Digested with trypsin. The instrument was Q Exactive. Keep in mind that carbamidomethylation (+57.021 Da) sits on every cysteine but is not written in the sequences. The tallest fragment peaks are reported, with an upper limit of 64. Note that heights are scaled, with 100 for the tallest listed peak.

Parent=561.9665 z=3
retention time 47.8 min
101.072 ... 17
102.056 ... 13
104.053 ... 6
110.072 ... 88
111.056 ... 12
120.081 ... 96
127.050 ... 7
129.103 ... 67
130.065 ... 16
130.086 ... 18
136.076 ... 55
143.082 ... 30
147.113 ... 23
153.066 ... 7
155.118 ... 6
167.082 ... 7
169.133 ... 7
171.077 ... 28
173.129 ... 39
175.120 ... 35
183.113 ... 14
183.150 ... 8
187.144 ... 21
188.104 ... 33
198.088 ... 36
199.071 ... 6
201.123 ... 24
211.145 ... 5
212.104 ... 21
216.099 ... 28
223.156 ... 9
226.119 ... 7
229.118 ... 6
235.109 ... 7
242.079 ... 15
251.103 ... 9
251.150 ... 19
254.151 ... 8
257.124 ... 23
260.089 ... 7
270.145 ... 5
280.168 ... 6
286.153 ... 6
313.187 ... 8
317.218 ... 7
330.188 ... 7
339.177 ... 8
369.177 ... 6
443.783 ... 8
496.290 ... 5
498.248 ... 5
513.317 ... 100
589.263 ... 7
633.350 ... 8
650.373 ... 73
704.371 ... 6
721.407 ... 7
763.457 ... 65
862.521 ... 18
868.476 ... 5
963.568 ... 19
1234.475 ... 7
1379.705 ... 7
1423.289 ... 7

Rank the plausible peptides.
NTVGSDFTVLHPLQR
P(correct): 99%
Not ruled out: none

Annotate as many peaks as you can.
175.12: y_1; 513.32: y_4; 650.37: y_5; 763.46: y_6; 862.52: y_7; 963.57: y_8; 216.10: b_2; 286.15: y_2-NH3; 496.29: y_4-NH3; 633.35: y_5-NH3; 198.09: b_2-H2O; 199.07: b_2-NH3; 188.10: a_2; 173.13: int TV-CO; 183.11: int TV-H2O; 183.15: int PL-CO; 201.12: int TV; 211.15: int PL; 223.16: int LH-CO; 242.08: int GSD-H2O; 251.15: int LH; 260.09: int GSD; 101.07: immonium Q; 110.07: immonium H; 120.08: immonium F

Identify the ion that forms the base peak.
Identity of m/z 513.317: y_4 - the last 4 residues (PLQR), charge 1+.

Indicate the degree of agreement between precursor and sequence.
theoretical_mz=561.9653; error=+2.2 ppm.

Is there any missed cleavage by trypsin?
Missed cleavages: none.

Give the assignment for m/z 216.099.
It is b_2 at m/z 216.099: the first 2 residues (NT), charge 1+.